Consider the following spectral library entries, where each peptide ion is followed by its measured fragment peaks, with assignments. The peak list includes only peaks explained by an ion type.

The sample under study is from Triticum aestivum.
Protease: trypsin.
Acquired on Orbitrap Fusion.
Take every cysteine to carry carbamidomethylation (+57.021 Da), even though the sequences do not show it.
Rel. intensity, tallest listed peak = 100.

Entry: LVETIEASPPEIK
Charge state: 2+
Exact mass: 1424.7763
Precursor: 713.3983
#mz|I(rel)|Ion
129.102|52.7|y1-18
130.086|6.9|y1-17
147.112|23.2|y1
185.165|72.8|a2
213.159|52.2|b2
242.186|7.0|y2-18
260.196|6.8|y2
324.154|11.4|int(PPE)
342.202|11.8|b3
425.238|18.7|b4-18
437.238|6.3|int(PPEI)
443.249|13.0|b4
486.293|18.9|y4
538.322|6.5|b5-18
583.344|100.0|y5
670.376|42.7|y6
741.414|38.7|y7
852.439|15.2|y8-18
870.454|67.0|y8
983.540|21.4|y9
1084.585|22.3|y10
1213.627|12.9|y11
$$$$
Reliability: 0.99